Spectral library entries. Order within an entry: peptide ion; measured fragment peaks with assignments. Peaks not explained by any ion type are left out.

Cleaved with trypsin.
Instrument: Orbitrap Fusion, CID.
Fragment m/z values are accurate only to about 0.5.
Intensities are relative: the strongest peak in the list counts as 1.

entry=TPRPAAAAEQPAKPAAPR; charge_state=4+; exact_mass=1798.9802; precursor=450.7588
mz | Abund | Ion
:-: | :-: | :-:
333.33 | 0.48 | b7++
404.41 | 1.00 | y8++
433.07 | 0.59 | b9++
468.34 | 0.16 | y9++
497.47 | 0.11 | b10++
511.31 | 0.24 | y5
523.40 | 0.21 | b5
532.97 | 0.52 | y10++
568.50 | 0.88 | y11++
581.36 | 0.14 | b12++
594.35 | 0.55 | b6
604.18 | 0.32 | y12++
665.43 | 0.17 | b7
$$$$
Chance of being right: 99%

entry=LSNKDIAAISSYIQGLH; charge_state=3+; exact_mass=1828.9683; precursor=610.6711
mz | Abund | Ion
:-: | :-: | :-:
326.28 | 0.37 | y3
437.26 | 0.15 | y4-NH3
452.96 | 0.32 | y8++
454.34 | 0.35 | y4
464.00 | 0.47 | b9++
507.48 | 0.49 | b10++
541.89 | 0.27 | b11-H2O++
567.30 | 1.00 | y5
568.22 | 0.17 | y5 isotope
580.32 | 0.14 | y11++
632.21 | 0.16 | b12++
689.33 | 0.34 | b13++
730.36 | 0.24 | y6
742.53 | 0.15 | b7
813.39 | 0.64 | b8
814.49 | 0.25 | b8 isotope
817.44 | 0.34 | y7
818.47 | 0.18 | y7 isotope
838.00 | 0.14 | b16++
904.40 | 0.52 | y8
905.48 | 0.26 | y8 isotope
$$$$
Chance of being right: 99%

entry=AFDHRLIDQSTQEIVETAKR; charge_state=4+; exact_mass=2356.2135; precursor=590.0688
mz | Abund | Ion
:-: | :-: | :-:
191.12 | 0.05 | a2
334.21 | 0.07 | b3
352.37 | 0.11 | y6++
370.77 | 0.06 | b6++
374.35 | 0.06 | y3
408.91 | 0.09 | y7++
427.35 | 0.10 | b7++
475.37 | 0.22 | y4
476.30 | 0.06 | y4 isotope
484.78 | 0.23 | b8++
548.97 | 0.11 | b9++
604.37 | 0.37 | y5
605.40 | 0.16 | y5 isotope
631.52 | 0.13 | y11++
643.13 | 0.11 | b11++
695.56 | 0.19 | y12++
698.05 | 0.08 | b12-H2O++
703.46 | 0.39 | y6
704.47 | 0.17 | y6 isotope
707.20 | 0.24 | b12++
714.13 | 0.74 | y18+++
753.12 | 0.17 | y13++
771.57 | 1.00 | b13++
816.50 | 0.07 | y7
828.17 | 0.39 | b14++
877.68 | 0.06 | b15++
$$$$
Chance of being right: 99%

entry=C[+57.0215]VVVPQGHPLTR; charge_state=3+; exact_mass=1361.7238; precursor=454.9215
mz | Abund | Ion
:-: | :-: | :-:
232.10 | 0.42 | a2
242.16 | 0.04 | b2-H2O
260.09 | 0.29 | b2
359.20 | 0.17 | b3
360.27 | 0.04 | b3 isotope
404.59 | 0.12 | y7++
430.38 | 0.09 | b8-H2O++
439.41 | 0.05 | b8++
486.33 | 0.28 | y4
487.29 | 0.07 | y4 isotope
502.91 | 0.39 | y9++
552.30 | 1.00 | y10++
623.37 | 0.14 | y5
624.39 | 0.07 | y5 isotope
680.38 | 0.17 | y6
681.23 | 0.09 | y6 isotope
905.41 | 0.04 | y8
$$$$
Chance of being right: 99%